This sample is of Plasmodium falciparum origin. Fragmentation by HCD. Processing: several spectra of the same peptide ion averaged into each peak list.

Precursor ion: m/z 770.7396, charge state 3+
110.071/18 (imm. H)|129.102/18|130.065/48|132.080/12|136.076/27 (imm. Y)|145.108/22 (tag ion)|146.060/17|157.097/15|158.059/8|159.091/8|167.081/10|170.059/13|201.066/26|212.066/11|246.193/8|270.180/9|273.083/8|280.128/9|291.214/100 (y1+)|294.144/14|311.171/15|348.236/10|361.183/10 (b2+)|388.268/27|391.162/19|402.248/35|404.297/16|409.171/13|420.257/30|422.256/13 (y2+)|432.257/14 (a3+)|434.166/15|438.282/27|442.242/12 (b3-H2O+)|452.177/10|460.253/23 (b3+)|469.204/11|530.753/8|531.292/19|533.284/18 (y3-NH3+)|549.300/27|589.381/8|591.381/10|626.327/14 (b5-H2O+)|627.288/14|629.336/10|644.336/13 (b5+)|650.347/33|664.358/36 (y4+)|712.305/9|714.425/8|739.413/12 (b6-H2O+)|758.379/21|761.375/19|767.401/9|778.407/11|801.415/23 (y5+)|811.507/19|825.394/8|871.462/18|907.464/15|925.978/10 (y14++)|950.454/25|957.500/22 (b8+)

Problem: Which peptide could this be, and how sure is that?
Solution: (itraq4)-ESVPSIAEYLYLHNQMK(itraq4)
Match probability: 99%

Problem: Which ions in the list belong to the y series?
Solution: y1, y2, y4, y5 and y14.